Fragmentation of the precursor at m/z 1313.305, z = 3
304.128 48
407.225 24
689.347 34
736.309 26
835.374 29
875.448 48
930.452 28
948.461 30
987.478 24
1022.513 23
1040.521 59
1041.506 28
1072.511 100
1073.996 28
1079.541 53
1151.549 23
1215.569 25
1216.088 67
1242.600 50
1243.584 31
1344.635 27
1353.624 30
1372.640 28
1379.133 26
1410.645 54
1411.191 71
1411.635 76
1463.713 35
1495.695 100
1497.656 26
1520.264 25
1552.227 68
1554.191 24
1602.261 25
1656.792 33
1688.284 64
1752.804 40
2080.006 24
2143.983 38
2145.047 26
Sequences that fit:
* YTGLEGDVLGIDQFGASAPGETIM[Oxidation]KEYGFSVSNVVDR 0.90
PTMs: oxidation on M24
Elemental formula: C173H265N43O60S
Monoisotopic mass: 3936.8728 Da
Explained intensity: 54%
Cleavages seen: 12 of 36
Residues whose order the peaks leave open: Y1-D7, G10-I11, D12-F14, G15-A16, S17-A18, P19-E26, S30-V31, S32-R37
Fragment annotation:
689.347  y6+
875.448  y8+
1022.513  y9+
1079.541  y10+
1242.600  y11+
2143.983  y19+
1072.511  y19++
1151.549  y21++
1215.569  y23++
1410.645  y26++
1495.695  y28++
1552.227  y29++
736.309  b7+
835.374  b8+
948.461  b9+
1353.624  y12-H2O+
2080.006  y19-CH4SO+
304.128  b3-H2O+
930.452  b9-H2O+
987.478  b10-H2O+
1344.635  b13-NH3+

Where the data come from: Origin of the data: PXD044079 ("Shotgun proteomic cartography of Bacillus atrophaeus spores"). Species: Bacillus atrophaeus ATCC 9372. Conditions of this sample: strain: ATCC 9372; material: spores; extract: SDS-PAGE single band, trypsin digest. Protein cleavage by trypsin. For these measurements the instrument was Q Exactive HF.